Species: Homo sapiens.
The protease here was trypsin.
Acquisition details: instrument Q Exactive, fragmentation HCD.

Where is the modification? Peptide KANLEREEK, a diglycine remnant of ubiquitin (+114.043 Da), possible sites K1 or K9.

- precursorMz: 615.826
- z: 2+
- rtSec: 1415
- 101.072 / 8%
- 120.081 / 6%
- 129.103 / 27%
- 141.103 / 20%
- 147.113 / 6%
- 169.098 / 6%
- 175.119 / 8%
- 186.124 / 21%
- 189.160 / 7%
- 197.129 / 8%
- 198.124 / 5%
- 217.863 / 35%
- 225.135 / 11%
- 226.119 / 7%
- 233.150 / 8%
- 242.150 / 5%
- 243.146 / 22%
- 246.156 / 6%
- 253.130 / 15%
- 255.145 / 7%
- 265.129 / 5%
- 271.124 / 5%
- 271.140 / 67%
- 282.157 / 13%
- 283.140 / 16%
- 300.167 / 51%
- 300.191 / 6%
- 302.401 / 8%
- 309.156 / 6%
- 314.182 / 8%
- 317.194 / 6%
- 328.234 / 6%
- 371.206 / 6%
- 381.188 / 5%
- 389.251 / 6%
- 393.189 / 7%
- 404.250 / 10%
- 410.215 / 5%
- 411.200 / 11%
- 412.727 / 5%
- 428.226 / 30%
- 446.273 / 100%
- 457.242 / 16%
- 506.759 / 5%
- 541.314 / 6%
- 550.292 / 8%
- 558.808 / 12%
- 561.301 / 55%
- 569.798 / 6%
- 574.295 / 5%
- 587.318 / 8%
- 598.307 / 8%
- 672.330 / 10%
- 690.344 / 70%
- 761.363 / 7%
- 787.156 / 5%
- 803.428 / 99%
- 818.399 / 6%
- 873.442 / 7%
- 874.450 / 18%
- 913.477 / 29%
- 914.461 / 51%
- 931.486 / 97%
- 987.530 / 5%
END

The site is K1, that is, K[GG]ANLEREEK. ion(s): y4 at 561.301, y5 at 690.344 and y6 at 803.428 | fits: K1 | does not fit: K9.

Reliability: 98%
Assigned peaks: 147.113 [y1], 561.301 [y4], 690.344 [y5], 803.428 [y6], 314.182 [b2], 428.226 [b3], 541.314 [b4], 129.103 [y1-H2O], 672.330 [y5-H2O], 410.215 [b3-H2O], 411.200 [b3-NH3]